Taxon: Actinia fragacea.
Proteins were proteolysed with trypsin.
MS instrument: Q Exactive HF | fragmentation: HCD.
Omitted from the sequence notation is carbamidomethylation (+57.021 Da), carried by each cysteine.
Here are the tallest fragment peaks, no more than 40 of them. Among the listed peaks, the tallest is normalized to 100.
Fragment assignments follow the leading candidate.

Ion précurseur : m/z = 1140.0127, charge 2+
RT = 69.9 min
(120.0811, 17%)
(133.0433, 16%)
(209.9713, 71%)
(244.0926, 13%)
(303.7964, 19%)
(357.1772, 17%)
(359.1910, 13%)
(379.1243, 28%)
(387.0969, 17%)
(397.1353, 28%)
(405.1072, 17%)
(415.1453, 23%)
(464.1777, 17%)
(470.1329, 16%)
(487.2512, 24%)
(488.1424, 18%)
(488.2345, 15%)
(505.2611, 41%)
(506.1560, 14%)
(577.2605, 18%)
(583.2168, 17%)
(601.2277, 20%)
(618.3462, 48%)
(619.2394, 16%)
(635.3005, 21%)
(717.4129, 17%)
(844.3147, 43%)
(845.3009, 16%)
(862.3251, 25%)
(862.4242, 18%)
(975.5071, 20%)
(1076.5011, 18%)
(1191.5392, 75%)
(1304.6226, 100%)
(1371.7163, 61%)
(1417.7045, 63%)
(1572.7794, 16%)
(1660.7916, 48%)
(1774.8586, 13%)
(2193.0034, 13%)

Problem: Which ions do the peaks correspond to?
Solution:
505.2611 → y4
618.3462 → y5
717.4129 → y6
1076.5011 → y9
1191.5392 → y10
1304.6226 → y11
1417.7045 → y12
1660.7916 → y14
405.1072 → b3
506.1560 → b4
619.2394 → b5
862.3251 → b7
359.1910 → y3-H2O
487.2512 → y4-H2O
488.2345 → y4-NH3
387.0969 → b3-H2O
488.1424 → b4-H2O
601.2277 → b5-H2O
844.3147 → b7-H2O
845.3009 → b7-NH3
244.0926 → int(NE)
357.1772 → int(LNE)
133.0433 → C(cam) immonium

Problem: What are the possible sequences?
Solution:
- EDCTLNEILDEDDVIQETK - almost certain, 99%